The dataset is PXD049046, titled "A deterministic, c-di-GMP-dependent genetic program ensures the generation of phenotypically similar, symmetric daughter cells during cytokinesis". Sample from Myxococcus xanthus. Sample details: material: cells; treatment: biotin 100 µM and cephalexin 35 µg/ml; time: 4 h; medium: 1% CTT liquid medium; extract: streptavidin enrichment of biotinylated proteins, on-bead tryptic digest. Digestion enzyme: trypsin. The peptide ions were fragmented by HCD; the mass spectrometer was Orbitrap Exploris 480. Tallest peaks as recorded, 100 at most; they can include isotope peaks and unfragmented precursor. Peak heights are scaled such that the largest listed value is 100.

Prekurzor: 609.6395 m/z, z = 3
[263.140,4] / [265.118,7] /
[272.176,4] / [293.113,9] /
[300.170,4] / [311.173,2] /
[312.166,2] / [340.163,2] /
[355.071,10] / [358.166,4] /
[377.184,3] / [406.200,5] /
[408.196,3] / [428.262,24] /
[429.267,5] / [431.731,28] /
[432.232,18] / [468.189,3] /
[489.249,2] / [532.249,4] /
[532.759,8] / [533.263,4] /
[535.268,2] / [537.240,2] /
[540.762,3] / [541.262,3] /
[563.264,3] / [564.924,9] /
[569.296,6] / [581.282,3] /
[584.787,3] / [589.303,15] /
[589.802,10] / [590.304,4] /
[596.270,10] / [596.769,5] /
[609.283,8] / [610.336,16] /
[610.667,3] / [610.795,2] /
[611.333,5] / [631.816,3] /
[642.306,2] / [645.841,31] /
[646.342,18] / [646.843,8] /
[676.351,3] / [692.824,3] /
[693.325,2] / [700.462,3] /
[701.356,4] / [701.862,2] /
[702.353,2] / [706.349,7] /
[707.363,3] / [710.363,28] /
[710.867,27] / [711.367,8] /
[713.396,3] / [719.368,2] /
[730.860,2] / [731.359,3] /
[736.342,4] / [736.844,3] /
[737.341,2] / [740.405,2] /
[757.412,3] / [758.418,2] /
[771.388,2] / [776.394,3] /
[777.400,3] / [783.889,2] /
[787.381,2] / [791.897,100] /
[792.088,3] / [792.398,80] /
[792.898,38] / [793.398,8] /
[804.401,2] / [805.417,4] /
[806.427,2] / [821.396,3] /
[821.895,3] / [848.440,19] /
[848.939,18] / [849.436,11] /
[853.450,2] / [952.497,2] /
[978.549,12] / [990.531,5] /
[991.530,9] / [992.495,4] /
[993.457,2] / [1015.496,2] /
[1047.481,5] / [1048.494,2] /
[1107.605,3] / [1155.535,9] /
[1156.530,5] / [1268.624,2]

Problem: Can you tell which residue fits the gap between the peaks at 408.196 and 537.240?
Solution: Observed difference: 129.044. Matching residue: glutamate (E). Residue mass: 129.043.

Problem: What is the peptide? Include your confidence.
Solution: MLYELLSDYRDVGPR
Probability correct: 0.99

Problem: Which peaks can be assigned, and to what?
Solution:
791.897 → y13^2
792.398 → y13^2 iso1
792.898 → y13^2 iso2
645.841 → y11^2
710.363 → y12^2
431.731 → y7^2
710.867 → y12^2 iso1
428.262 → y4
848.440 → y14^2
646.342 → y11^2 iso1
848.939 → y14^2 iso1
432.232 → y7^2 iso1
589.303 → y10^2
849.436 → y14^2 iso2
589.802 → y10^2 iso1
293.113 → int YE
793.398 → y13^2 iso3
711.367 → y12^2 iso2
532.759 → y9^2
646.843 → y11^2 iso2
265.118 → int YE-CO
1047.481 → y9-NH3
429.267 → y4 iso1
406.200 → int LYE
263.140 → y5-H2O^2
590.304 → y10^2 iso2
701.356 → y12-H2O^2
533.263 → y9^2 iso1
272.176 → y2
408.196 → b3
701.862 → y12-H2O^2 iso1
537.240 → b4
312.166 → y3-NH3
489.249 → y8^2

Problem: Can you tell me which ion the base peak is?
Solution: At m/z 791.897 the ion is y13^2, which denotes the last 13 residues (YELLSDYRDVGPR), charge 2+.

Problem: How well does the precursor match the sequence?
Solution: The error is -3.6 ppm relative to the theoretical m/z of 609.6417.

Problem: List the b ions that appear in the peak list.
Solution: b3 and b4.

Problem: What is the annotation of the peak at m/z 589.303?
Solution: The ion observed at m/z 589.303 is y10^2. It represents the last 10 residues (LSDYRDVGPR), charge 2+.